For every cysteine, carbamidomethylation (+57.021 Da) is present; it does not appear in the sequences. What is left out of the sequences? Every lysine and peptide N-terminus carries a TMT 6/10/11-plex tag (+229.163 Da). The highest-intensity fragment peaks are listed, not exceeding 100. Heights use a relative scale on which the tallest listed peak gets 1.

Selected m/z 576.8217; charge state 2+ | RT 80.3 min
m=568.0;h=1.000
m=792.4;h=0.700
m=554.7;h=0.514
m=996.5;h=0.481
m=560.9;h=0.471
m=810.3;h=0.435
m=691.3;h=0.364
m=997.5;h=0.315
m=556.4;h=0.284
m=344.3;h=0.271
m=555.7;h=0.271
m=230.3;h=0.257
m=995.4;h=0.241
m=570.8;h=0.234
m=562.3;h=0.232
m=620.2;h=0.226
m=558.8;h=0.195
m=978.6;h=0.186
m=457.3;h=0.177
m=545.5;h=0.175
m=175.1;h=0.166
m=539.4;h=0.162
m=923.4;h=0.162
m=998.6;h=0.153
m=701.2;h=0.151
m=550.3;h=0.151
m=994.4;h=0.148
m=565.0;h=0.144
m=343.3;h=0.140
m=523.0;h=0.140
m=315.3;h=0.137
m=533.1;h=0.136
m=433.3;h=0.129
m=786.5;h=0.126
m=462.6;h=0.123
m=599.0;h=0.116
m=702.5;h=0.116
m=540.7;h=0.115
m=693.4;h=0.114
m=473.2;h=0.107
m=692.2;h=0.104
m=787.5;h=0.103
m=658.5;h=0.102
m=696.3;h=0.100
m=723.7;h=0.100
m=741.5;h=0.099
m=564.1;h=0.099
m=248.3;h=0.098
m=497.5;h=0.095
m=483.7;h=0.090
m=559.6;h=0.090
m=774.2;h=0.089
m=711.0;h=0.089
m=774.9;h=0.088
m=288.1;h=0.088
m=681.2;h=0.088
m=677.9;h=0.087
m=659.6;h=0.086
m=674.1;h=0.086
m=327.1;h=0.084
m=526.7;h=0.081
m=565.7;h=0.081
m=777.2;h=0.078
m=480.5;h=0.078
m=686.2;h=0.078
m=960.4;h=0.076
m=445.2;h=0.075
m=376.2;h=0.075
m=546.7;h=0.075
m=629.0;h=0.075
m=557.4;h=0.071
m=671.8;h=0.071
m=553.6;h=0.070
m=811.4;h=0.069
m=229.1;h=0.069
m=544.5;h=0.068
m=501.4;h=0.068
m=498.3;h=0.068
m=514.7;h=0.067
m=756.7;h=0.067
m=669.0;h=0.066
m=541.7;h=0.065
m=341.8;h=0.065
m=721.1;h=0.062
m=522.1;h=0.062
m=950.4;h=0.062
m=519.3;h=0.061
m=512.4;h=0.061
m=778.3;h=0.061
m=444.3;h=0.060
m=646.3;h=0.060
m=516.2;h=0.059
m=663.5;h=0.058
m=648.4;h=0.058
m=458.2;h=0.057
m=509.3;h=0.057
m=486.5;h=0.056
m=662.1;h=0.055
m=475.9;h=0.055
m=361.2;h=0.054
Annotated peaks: 175.1 = y1; 315.3 = a1; 343.3 = b1; 361.2 = y2; 445.2 = y3-NH3; 457.3 = b2; 458.2 = b2 iso1; 516.2 = y4-NH3; 533.1 = y4; 568.0 = precursor-H2O++; 620.2 = b3; 691.3 = b4; 692.2 = b4 iso1; 696.3 = y5; 792.4 = b5; 810.3 = y6; 811.4 = y6 iso1; 950.4 = a6; 960.4 = b6-H2O; 978.6 = b6
Best match: INYATWR - almost certain, 99%
Elemental formula: C51[13C]4H82N13[15N]O13
Theoretical neutral mass: 1151.6290 Da
Mass error: -0.2 ppm
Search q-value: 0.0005
Species: Paratrimastix pyriformis
Neutral mass: 1151.629 Da
Residues the ladder does not order: none

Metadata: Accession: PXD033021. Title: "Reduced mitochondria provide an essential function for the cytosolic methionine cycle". The sample comes from Paratrimastix pyriformis. The sample: material: cells; tmt channels: differential centrifugation subcellular fractions (LOPIT). Protein digestion was performed with trypsin. These are CID spectra acquired on Orbitrap Fusion. Fragment m/z values are accurate only to about 0.5.